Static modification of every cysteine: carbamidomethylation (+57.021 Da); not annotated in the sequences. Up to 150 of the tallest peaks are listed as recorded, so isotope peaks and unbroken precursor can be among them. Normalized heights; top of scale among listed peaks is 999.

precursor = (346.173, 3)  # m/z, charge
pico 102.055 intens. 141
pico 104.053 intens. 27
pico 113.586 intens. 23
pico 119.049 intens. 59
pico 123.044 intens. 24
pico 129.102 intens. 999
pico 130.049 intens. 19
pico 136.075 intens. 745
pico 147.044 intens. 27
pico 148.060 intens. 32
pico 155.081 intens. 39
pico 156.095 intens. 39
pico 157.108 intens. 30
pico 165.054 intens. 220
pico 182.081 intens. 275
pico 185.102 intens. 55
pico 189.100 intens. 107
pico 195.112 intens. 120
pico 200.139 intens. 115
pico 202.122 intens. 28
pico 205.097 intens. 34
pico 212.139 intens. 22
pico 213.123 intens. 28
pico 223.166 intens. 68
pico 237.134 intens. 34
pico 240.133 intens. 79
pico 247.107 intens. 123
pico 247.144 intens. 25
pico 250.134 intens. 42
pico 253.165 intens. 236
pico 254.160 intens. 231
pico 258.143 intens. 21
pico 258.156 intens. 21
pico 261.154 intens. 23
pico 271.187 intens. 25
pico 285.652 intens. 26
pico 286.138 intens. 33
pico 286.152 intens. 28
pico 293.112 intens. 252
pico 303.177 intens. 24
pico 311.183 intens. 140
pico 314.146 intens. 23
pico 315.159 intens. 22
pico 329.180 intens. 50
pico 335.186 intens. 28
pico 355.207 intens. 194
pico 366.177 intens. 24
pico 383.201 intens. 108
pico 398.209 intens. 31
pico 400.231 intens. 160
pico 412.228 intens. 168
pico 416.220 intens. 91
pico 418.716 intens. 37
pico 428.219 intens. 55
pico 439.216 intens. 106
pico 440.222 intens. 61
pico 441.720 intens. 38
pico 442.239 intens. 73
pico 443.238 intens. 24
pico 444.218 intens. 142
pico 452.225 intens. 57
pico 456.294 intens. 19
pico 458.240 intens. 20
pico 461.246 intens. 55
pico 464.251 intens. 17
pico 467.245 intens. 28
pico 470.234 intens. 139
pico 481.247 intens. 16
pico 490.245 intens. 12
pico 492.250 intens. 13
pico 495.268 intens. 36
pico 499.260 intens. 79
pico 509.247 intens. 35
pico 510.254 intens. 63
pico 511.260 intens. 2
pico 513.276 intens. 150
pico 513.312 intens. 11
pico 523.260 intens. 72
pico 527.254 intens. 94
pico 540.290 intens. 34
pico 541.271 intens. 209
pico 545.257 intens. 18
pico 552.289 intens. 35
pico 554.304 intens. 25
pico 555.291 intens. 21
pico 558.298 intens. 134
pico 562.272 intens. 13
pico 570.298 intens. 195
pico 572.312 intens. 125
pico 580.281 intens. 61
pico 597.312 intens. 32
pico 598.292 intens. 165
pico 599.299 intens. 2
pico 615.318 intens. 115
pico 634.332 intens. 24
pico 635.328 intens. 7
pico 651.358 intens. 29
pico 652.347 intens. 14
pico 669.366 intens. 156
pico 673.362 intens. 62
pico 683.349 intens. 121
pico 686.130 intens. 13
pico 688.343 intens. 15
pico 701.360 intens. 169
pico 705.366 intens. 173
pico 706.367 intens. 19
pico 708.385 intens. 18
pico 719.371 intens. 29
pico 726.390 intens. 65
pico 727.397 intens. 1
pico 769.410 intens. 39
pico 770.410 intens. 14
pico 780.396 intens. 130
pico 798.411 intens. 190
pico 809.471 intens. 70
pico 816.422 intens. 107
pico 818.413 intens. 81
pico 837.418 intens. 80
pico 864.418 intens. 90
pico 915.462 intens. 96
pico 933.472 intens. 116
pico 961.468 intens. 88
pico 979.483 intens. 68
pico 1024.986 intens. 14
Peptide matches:
1. GPRESAKEY	99%
PTMs: none
Chemical formula: C44H69N13O16
Bond coverage: 7 of 8
Protein match: Prolyl 3-hydroxylase 1 (P3H1, Q32P28)
Precursor neutral mass: 1035.497 Da
Peak identities:
immonium Y	136.08
y1	182.08
y2-H2O	293.11
internal PRESA	541.27
a6	570.30
b6	598.29
internal PRESAK	669.37
internal RESA	444.22
immonium E	102.06
b3	311.18
internal PRES	470.23
internal PRE	383.20
y3	439.22
b5	527.25
y7-H2O	864.42
y8-H2O	961.47
b8-H2O	837.42
a5	499.26
y8	979.48
b7	726.39
y4	510.25
y3 isotope	440.22
b6-H2O	580.28
b8++	428.22
internal AKE	329.18
b2	155.08
b3++	156.10
y7++	441.72
b5-H2O	509.25
b7-H2O	708.39
y8-H2O++	481.25
y4-H2O	492.25
y8++	490.25
b6 isotope	599.30
y4 isotope	511.26
b7 isotope	727.40

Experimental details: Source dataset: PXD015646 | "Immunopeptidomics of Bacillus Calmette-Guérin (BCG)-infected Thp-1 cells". Sample details: organism: Homo sapiens infected with Mycobacterium bovis BCG; strain: THP-1; material: macrophage-like cells (PMA-differentiated); treatment: infection with BCG-GFP; extract: HLA class I-bound peptides (W6/32 immunoprecipitation); fraction: pooled odd HPLC fractions. No enzymatic digestion preceded the measurement of these peptides. MS instrument: Orbitrap Fusion Lumos.